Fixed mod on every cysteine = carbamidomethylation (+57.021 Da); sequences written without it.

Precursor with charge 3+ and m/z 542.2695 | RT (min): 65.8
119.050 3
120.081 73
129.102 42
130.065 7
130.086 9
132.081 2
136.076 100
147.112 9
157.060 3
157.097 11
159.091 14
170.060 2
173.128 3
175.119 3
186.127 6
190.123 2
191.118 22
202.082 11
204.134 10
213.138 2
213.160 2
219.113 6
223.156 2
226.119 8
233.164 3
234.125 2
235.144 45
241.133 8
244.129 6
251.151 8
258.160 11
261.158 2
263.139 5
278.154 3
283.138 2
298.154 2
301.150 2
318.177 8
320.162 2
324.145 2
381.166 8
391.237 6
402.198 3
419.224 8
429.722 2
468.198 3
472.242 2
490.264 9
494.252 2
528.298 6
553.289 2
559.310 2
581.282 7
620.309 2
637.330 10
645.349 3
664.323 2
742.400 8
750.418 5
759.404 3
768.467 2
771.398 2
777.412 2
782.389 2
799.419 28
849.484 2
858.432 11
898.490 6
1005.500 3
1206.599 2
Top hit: YVGVSNFSGWHLMK, probability 0.99
Formula: C76H109N19O19S
Precursor error: -0.1 ppm
Share of listed intensity explained: 66%
Bond coverage: 10 of 13
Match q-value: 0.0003
Precursor neutral mass: 1623.787 Da
Order not shown by the fragments: Y1-V2, S5-N6, G9-W10
Fragment annotation:
136.076  imm(Y)
120.081  imm(F)
235.144  a2
129.102  y1-H2O
159.091  imm(W)
157.097  internal-VG
858.432  y7
202.082  internal-SN
130.086  y1-NH3
147.112  y1
226.119  internal-GVS-H2O
419.224  b4
251.151  internal-HL
381.166  internal-GWH
528.298  y4
244.129  internal-GVS
391.237  y3
263.139  b2
468.198  internal-SGWH
278.154  y2
1005.500  y8
771.398  y6
494.252  y8-H2O^2
320.162  b3
223.156  internal-HL-CO
324.145  internal-WH
429.722  y7^2
301.150  internal-VSN
620.309  b6

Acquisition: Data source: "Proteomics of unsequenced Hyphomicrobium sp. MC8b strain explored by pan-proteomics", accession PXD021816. Species: Hyphomicrobium sp. MC8b. Sample conditions: strain: MC8b; material: cells; medium: mineral minimal medium; time: exponential phase; genome: PRJEB40967. Digest: trypsin. The experiment used Q Exactive HF as its mass spectrometer.